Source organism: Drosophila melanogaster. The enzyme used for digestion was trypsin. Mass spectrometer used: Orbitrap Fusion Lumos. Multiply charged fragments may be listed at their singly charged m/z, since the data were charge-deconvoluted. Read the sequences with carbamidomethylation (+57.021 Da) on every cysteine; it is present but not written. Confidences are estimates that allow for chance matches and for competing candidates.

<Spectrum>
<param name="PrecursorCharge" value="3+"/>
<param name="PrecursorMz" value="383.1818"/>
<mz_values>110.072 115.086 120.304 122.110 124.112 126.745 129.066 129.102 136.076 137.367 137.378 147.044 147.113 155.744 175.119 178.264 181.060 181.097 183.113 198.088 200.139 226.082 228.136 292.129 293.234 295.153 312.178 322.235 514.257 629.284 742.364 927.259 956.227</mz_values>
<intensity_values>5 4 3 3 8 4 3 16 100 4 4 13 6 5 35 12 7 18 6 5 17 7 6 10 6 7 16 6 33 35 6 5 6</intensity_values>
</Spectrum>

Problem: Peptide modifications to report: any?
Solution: No, none.

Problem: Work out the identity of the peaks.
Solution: y1 (175.119), y2 (312.178), y4 (514.257), y5 (629.284), y6 (742.364), b2 (292.129), y2-NH3 (295.153), int NL-CO (200.139), int NL (228.136), Imm-H (110.072), Imm-Y (136.076)

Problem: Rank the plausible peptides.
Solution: YQNLDMAHR - near certain, 99%

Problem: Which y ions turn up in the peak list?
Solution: y1, y2, y4, y5 and y6.